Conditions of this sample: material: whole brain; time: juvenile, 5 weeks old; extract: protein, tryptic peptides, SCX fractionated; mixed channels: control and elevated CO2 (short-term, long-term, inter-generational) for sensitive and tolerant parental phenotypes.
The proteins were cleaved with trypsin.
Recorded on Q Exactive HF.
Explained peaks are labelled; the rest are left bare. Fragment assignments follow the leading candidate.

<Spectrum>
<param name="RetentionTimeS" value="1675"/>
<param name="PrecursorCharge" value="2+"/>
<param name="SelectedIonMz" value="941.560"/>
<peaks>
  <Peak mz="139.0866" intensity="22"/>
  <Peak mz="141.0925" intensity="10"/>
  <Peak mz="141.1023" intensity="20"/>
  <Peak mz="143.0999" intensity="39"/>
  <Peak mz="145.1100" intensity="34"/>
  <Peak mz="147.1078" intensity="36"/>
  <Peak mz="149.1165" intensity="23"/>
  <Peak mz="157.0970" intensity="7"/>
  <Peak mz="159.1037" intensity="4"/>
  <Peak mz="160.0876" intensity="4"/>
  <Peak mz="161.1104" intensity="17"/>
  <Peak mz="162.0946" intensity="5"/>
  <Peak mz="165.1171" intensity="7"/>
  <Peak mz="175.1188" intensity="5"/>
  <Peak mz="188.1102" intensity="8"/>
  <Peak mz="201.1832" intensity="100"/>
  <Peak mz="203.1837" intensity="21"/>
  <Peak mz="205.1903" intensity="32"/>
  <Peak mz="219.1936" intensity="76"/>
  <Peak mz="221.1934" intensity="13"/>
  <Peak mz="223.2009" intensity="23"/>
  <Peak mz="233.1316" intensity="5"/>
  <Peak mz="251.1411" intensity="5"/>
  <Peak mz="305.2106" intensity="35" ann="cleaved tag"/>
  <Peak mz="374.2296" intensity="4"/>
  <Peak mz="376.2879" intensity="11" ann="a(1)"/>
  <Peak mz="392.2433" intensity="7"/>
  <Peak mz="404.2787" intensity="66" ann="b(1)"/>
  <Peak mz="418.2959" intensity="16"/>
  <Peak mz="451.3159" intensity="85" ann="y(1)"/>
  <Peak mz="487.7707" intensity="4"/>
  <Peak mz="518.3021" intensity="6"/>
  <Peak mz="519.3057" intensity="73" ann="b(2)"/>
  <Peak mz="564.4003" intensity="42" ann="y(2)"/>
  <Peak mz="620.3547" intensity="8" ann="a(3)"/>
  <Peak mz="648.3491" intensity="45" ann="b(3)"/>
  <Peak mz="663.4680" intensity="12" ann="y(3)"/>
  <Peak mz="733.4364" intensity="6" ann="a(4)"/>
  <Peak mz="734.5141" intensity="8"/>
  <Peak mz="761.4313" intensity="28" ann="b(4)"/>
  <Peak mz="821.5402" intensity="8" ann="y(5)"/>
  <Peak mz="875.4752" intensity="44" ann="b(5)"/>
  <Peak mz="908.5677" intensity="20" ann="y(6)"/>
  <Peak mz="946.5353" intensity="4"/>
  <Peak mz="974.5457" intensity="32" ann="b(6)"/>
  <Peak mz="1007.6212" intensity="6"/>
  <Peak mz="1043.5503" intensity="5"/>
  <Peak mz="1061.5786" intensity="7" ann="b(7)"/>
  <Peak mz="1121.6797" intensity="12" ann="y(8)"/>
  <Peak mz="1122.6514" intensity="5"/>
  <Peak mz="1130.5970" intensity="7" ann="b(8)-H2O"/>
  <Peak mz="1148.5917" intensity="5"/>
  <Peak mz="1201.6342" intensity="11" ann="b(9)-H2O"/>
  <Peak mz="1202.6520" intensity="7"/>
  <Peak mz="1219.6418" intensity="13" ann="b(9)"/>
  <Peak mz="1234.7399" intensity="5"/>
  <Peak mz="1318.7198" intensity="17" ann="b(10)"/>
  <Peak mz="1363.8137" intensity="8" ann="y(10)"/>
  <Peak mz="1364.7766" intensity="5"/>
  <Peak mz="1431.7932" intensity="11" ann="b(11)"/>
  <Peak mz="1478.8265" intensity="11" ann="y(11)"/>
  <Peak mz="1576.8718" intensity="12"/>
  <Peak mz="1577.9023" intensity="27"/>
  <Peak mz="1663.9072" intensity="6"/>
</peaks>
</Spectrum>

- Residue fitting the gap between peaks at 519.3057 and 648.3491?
  Taking the difference yields 129.0434, in agreement with glutamate (E), residue mass 129.0426.

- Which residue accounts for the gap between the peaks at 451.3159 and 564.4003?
  They sit 113.0844 apart, and that matches leucine or isoleucine (L/I) (residue mass 113.0841).

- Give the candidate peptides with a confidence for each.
  [iTRAQ8plex]-VDEINVSSAVLK[iTRAQ8plex] (confidence 0.99)

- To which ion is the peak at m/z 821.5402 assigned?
  m/z 821.5402 is labelled y(5), which refers to the last 5 residues (SAVLK), charge 1+.

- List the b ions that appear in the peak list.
  b1, b2, b3, b4, b5, b6, b7, b9, b10 and b11.

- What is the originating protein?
  NADH dehydrogenase [ubiquinone] 1 alpha subcomplex subunit 8 (A0A3Q1F7H5), residues 15 to 26.